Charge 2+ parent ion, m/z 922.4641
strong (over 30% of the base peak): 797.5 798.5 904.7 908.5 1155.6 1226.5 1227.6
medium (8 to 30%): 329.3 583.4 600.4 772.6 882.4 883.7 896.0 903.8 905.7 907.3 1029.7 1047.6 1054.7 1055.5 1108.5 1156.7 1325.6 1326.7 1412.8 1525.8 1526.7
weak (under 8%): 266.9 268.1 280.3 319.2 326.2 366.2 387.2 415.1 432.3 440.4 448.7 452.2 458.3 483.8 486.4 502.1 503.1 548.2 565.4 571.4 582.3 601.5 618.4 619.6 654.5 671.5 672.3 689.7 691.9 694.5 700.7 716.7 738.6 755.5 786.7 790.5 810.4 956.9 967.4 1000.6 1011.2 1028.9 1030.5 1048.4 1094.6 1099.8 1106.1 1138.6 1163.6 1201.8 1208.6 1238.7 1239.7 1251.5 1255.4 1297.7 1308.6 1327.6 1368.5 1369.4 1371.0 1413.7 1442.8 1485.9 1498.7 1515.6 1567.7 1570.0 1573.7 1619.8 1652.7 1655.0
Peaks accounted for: y3 = 329.3 | y4 = 458.3 | y5 = 571.4 | y7 = 797.5 | y9 = 1054.7 | y10 = 1155.6 | y11 = 1226.5 | y12 = 1325.6 | y13 = 1412.8 | y14 = 1525.8 | b2 = 319.2 | b3 = 432.3 | b5 = 618.4 | b7 = 790.5 | b9 = 1047.6 | y4-H2O = 440.4 | y8-NH3 = 908.5 | y10-NH3 = 1138.6 | y11-H2O = 1208.6 | y12-NH3 = 1308.6 | b5-H2O = 600.4 | b6-H2O = 671.5 | b9-H2O = 1029.7 | b13-NH3 = 1498.7 | b5-H2O isotope = 601.5 | b5 isotope = 619.6 | y7 isotope = 798.5 | y9 isotope = 1055.5 | y10 isotope = 1156.7 | y11 isotope = 1227.6 | y12 isotope = 1326.7 | y13 isotope = 1413.7 | y14 isotope = 1526.7
Match: W[Trp->Kynurenin]QLSVATEQPELEGPR
Posterior probability: 0.90
Formula: C80H126N22O28
Matched intensity: 57%
Cleavages seen: 10 of 15
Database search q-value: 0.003
Organism: Homo sapiens

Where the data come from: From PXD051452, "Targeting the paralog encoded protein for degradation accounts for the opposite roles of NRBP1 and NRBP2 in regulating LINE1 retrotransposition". Sample species: Homo sapiens. Sample conditions: strain: MCF-7; material: cells; extract: immunoprecipitate, in-gel trypsin digest. Enzyme used for proteolysis: trypsin. MS2 resolution: low (0.5 m/z tolerance).